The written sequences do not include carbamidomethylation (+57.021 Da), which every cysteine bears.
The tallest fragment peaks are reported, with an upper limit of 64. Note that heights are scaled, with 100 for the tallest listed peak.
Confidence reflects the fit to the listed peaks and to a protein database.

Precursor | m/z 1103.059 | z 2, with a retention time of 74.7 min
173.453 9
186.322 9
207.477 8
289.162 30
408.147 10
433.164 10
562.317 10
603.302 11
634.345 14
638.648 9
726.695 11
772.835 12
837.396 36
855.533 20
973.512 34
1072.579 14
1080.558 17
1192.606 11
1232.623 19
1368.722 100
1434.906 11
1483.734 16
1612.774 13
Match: KTVTYEDPQAVGGLASALDNR
Estimated probability: 0.90
Elemental formula: C94H153N27O34; Intensity explained: 60%; Backbone bonds with an ion: 6 of 20; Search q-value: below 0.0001; Source protein: TOM1-like protein 2 (TOM1L2, Q6ZVM7); Protein's organism: Homo sapiens; Order taken from the database: K1-Y5, P8-A10, G12-D19, N20-R21
Fragment ions:
289.162,y2
973.512,y10
1072.579,y11
1368.722,y14
1483.734,y15
1612.774,y16
837.396,b7
1232.623,b11

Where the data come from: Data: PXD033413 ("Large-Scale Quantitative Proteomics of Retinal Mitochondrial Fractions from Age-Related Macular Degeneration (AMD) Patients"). Source species: Homo sapiens. Experimental condition: material: retinal pigment epithelium, organelle-enriched fraction; clinical group: early AMD (Minnesota Grading System stage 2). Protease for the digest: trypsin. Run on Orbitrap Fusion Lumos.